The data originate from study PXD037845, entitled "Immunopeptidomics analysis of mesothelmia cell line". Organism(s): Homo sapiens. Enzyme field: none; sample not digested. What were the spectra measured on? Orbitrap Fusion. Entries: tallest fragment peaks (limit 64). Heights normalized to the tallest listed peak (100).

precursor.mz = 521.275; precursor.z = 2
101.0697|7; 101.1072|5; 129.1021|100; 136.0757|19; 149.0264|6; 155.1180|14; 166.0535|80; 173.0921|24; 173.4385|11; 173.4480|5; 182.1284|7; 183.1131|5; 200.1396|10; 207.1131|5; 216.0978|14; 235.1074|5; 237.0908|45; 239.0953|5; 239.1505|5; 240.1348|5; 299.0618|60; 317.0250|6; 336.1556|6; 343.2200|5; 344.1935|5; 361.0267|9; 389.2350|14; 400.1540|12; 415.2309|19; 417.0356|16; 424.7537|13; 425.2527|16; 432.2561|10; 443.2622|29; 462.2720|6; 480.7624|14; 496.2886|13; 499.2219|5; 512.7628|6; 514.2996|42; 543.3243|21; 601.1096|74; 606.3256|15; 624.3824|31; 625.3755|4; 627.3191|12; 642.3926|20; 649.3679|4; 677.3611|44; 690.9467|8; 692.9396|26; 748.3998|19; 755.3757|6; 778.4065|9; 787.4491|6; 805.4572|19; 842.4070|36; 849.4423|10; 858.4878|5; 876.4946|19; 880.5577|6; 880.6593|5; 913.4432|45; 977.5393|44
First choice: KASQKVYAM(ox) (confidence 0.99)
PTMs: oxidation on M9
Theoretical neutral mass: 1040.5325 Da
Bond coverage: 8 of 8
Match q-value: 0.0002
Protein: Rho-associated protein kinase 2 (ROCK2, O75116)
Observed mass: 1040.535 Da
Stretches of unproven order: none
Annotation:
101.07  immonium Q
101.11  a1
136.08  immonium Y
166.05  y1
173.09  y2-CH4SO
182.13  b2-H2O
183.11  b2-NH3
200.14  b2
237.09  y2
336.16  y3-CH4SO
344.19  internal-SQK
400.15  y3
415.23  b4
443.26  internal-SQKV
462.27  internal-KVYA
499.22  y4
512.76  prec-NH3^2
543.32  b5
624.38  b6-H2O
627.32  y5
642.39  b6
755.38  y6
778.41  y7-CH4SO
787.45  b7-H2O
805.46  b7
842.41  y7
849.44  y8-CH4SO
858.49  b8-H2O
876.49  b8
913.44  y8